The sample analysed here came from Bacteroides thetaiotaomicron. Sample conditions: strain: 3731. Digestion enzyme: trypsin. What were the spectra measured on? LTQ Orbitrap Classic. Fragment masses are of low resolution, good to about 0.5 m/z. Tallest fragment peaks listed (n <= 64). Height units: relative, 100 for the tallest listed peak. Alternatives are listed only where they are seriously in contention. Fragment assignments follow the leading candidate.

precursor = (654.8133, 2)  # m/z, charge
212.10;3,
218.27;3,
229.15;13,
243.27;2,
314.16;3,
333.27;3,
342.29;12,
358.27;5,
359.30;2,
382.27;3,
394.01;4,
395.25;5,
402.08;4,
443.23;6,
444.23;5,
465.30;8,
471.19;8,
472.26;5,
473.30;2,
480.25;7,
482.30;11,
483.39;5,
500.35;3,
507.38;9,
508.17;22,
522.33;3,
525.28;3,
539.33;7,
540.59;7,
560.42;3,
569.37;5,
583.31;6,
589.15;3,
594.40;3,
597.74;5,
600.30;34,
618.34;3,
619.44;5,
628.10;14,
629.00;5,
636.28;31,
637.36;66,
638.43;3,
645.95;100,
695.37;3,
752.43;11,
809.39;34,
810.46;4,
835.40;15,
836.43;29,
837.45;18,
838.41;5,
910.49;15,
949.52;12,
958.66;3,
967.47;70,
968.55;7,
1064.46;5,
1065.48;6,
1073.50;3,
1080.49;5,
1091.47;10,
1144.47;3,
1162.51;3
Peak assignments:
218.27: y2 +AK
333.27: y3 +D
480.25: y4 +F
594.40: y5 +N
695.37: y6 +T
752.43: y7 +G
809.39: y8 +G
910.49: y9 +T
967.47: y10 +G
1080.49: y11 +L
569.37: y12^2 +G
229.15: b3 +NGG
342.29: b4 +L
500.35: b6 +GT
1091.47: b12
1162.51: b13 +A
949.52: y10-H2O
212.10: b3-NH3
382.27: b5-NH3
482.30: b6-H2O
539.33: b7-H2O
1073.50: b12-H2O
1144.47: b13-H2O
314.16: a4
645.95: parent-H2O^2
810.46: y8 13C
968.55: y10 13C
Sequence: NGGLGTGGTNFDAK - very high
Formula: C54H85N17O21 | Calculated mass: 1307.6106 Da | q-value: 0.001 | Source protein: Xylose isomerase (xylA, Q8A9M2) | Species: Bacteroides thetaiotaomicron | Neutral mass: 1307.612 Da